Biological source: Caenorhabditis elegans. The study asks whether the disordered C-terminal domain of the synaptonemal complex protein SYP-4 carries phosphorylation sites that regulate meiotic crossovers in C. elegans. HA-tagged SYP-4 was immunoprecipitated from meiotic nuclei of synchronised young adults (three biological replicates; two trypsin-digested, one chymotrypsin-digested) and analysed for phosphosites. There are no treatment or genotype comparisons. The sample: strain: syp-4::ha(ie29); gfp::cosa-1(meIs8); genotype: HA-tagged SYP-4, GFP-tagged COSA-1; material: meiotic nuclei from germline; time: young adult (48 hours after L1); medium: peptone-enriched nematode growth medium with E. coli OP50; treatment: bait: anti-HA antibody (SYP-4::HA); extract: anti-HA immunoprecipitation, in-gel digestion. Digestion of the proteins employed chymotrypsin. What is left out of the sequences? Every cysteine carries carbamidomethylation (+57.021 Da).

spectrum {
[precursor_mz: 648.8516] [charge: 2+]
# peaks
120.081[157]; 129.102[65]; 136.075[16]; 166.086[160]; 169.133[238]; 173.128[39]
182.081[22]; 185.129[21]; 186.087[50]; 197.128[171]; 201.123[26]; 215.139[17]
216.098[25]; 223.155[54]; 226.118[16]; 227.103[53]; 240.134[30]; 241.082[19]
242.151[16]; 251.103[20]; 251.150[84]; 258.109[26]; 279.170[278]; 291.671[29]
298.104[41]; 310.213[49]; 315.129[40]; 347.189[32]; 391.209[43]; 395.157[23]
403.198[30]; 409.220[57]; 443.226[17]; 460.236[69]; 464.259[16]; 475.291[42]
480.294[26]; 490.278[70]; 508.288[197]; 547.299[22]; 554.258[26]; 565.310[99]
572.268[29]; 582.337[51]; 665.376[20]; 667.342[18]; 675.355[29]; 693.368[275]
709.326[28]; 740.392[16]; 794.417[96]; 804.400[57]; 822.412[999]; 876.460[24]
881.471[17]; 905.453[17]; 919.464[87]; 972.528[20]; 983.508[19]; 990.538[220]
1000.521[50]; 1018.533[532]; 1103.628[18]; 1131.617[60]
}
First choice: HIGTVGQEPVLF [high]
Mods: none | Chemical formula: C60H93N15O17 | Theoretical neutral mass: 1295.6874 Da | Explained intensity: 87% | Backbone bonds with an ion: 9 of 11 | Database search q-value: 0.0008 | From protein: ABC transmembrane type-1 domain-containing protein (haf-3, O17895) | Location: 490-501 | Protein's organism: Caenorhabditis elegans | Observed mass: 1295.689 Da | Termini: one end was not made by the enzyme
Interpreted peaks: 166.086 y1 | 279.170 y2 | 475.291 y4 | 251.150 b2 | 409.220 b4 | 508.288 b5 | 565.310 b6 | 693.368 b7 | 347.189 b7 2+ | 822.412 b8 | 919.464 b9 | 460.236 b9 2+ | 1018.533 b10 | 1131.617 b11 | 391.209 b4-H2O | 490.278 b5-H2O | 547.299 b6-H2O | 675.355 b7-H2O | 804.400 b8-H2O | 403.198 b8-NH3 2+ | 1000.521 b10-H2O | 223.155 a2 | 480.294 a5 | 665.376 a7 | 794.417 a8 | 990.538 a10 | 1103.628 a11 | 169.133 int(PV-CO) | 173.128 int(TV-CO) | 186.087 int(GQ) | 197.128 int(PV) | 201.123 int(TV) | 227.103 int(EP) | 258.109 int(QE) | 310.213 int(PVL) | 315.129 int(GQE) | 120.081 immonium F